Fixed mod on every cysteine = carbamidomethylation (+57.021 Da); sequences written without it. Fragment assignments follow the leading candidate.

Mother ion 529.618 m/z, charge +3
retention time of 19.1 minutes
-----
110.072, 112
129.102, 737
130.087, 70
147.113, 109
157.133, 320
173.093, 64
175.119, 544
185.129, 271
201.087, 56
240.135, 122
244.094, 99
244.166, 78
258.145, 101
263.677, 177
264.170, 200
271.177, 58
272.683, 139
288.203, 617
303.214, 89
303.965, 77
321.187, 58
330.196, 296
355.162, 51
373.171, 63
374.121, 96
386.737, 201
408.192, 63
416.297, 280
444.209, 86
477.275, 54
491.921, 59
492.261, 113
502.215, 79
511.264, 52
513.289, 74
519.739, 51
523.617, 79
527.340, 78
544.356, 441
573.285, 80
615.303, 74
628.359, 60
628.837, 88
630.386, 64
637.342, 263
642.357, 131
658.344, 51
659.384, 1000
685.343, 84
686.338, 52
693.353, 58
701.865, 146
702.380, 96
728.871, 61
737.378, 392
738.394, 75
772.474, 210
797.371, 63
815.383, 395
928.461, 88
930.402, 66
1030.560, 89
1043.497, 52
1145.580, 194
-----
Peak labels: 175.119: y1 | 303.214: y2 | 416.297: y3 | 544.356: y4 | 272.683: y4++ | 659.384: y5 | 330.196: y5++ | 772.474: y6 | 386.737: y6++ | 1030.560: y8 | 1145.580: y9 | 573.285: y9++ | 637.342: y10++ | 701.865: y11++ | 737.378: y12++ | 491.921: y12+++ | 185.129: b2 | 686.338: b6 | 815.383: b7 | 408.192: b7++ | 928.461: b8 | 1043.497: b9 | 527.340: y4-NH3 | 264.170: y4-NH3++ | 642.357: y5-NH3 | 321.187: y5-H2O++ | 628.837: y10-NH3++ | 693.353: y11-NH3++ | 728.871: y12-NH3++ | 797.371: b7-H2O | 157.133: a2 | 658.344: a6 | 523.617: precursor-H2O+++ | 173.093: int. AE-CO | 201.087: int. AE | 240.135: int. EK-H2O | 244.094: int. DQ | 258.145: int. EK | 355.162: int. EKD-H2O | 373.171: int. EKD | 374.121: int. DEE | 444.209: int. AEKD | 502.215: int. EKDE
Best match: IAEKDEEIDQLKR (0.99)
PTMs: none; Chemical formula: C67H115N19O25; Backbone bonds with an ion: 12 of 12; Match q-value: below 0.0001; Order not shown by the fragments: none

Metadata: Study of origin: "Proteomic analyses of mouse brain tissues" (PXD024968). The sample was obtained from Mus musculus. Digestion protease: trypsin. Acquired on Q Exactive HF with HCD.